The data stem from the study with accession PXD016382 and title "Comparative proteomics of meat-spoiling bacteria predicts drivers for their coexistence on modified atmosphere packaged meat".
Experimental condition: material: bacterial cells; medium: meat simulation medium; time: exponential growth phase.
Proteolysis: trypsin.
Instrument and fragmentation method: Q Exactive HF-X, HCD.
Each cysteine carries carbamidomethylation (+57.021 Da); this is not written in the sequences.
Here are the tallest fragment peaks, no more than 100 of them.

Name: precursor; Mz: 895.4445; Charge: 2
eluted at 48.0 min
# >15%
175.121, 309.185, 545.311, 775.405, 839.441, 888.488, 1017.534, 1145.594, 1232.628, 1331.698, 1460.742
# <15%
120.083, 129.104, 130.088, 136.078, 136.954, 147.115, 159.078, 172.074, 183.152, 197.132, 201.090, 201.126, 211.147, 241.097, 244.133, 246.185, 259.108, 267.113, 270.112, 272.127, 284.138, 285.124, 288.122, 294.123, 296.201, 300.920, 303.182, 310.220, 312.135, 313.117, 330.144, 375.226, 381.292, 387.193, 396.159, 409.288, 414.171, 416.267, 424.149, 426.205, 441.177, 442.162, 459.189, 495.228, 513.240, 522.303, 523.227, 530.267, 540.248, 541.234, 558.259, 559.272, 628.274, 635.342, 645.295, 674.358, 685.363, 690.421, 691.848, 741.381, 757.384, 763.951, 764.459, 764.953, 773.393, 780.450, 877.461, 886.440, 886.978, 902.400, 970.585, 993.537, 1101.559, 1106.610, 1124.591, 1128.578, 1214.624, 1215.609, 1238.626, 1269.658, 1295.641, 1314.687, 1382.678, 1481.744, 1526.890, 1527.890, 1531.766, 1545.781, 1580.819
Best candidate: GNSAEVSQELTEELQR
Certainty: 0.99
Lower-ranked matches: none in contention
PTMs: none | Molecular formula: C72H120N22O31 | Calculated mass: 1788.8490 Da | Precursor error: +14.2 ppm | Explained intensity: 58% | Cleavages seen: 14 of 15 | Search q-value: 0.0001 | Observed mass: 1788.874 Da | Order not fixed by the main ion series: G1-N2
Fragment ions: 175.121 = y1, 303.182 = y2, 416.267 = y3, 545.311 = y4, 674.358 = y5, 775.405 = y6, 888.488 = y7, 1017.534 = y8, 1145.594 = y9, 1232.628 = y10, 1331.698 = y11, 1460.742 = y12, 1531.766 = y13, 172.074 = b2, 259.108 = b3, 330.144 = b4, 459.189 = b5, 558.259 = b6, 645.295 = b7, 902.400 = b9, 1128.578 = y9-NH3, 1214.624 = y10-H2O, 1215.609 = y10-NH3, 241.097 = b3-H2O, 312.135 = b4-H2O, 313.117 = b4-NH3, 441.177 = b5-H2O, 442.162 = b5-NH3, 540.248 = b6-H2O, 541.234 = b6-NH3, 530.267 = a6, 886.440 = precursor-H2O++, 159.078 = internal-SA, 201.090 = internal-AE, 270.112 = internal-SAE-H2O, 288.122 = internal-SAE, 387.193 = internal-SAEV